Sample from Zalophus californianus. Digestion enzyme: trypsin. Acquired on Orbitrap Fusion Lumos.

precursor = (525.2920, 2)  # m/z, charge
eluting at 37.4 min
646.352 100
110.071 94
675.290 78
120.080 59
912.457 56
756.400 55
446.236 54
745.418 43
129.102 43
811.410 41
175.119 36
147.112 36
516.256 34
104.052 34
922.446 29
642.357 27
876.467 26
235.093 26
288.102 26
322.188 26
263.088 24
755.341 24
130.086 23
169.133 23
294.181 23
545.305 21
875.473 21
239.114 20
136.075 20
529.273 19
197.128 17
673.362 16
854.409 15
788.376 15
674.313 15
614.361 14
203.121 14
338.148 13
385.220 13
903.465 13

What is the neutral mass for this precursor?
Neutral mass: 1048.569 Da; formula: (m/z − 1.00728) × 2.

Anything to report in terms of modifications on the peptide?
Modifications to report: none.

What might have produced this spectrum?
RLDGSLNFK
Posterior probability: 0.99

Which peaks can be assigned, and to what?
y1 147.11 | y2 294.18 | b3 385.22 | b5 529.27 | b6 642.36 | b7 756.40 | b8 903.47 | y1-H2O 129.10 | y1-NH3 130.09 | a6 614.36 | a8 875.47 | imm(F) 120.08

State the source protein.
Fibrinogen gamma chain (FGG, A0A6J2DFB1), residues 223 to 231.

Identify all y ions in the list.
y1 and y2.

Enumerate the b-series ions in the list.
b3, b5, b6, b7 and b8.

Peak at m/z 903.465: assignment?
m/z 903.465 represents b8, namely the first 8 residues (RLDGSLNF), charge 1+.